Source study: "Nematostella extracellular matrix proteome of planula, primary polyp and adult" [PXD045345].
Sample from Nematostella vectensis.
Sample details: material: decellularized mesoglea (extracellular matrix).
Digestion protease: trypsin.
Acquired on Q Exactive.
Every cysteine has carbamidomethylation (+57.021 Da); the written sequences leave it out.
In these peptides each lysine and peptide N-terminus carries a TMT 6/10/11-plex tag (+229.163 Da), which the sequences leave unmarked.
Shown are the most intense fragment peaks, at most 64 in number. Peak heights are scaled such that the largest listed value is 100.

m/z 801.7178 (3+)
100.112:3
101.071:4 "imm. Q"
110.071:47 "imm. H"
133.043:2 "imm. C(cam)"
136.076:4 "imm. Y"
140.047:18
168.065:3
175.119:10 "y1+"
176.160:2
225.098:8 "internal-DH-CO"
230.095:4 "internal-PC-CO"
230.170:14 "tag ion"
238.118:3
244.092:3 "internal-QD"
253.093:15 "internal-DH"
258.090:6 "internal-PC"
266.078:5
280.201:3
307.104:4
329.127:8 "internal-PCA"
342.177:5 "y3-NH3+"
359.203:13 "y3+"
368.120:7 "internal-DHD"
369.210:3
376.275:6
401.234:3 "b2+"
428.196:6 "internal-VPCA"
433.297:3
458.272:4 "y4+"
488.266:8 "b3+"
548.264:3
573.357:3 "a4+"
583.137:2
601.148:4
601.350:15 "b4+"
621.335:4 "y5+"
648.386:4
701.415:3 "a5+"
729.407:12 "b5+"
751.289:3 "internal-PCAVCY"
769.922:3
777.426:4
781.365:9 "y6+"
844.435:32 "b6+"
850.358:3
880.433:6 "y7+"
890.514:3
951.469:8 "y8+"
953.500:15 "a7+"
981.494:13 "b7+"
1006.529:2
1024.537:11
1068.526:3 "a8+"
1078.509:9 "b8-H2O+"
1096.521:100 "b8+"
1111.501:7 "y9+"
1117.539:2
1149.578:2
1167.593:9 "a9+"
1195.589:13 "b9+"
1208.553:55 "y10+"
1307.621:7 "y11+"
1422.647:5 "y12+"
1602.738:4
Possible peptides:
- GNSLQDHDVPCAVCYVPSR, 0.99
PTMs: only the fixed ones
Elemental formula: C98[13C]4H160N29[15N]O33S2
Calculated mass: 2402.1310 Da
Intensity explained: 83%
Backbone bonds with an ion: 16 of 18
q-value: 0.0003
Protein: Short-chain collagen C4 (NEMVEDRAFT_v1g134593, A7SVY3)
Species: Nematostella vectensis
Order not fixed by the main ion series: G1-N2, P17-S18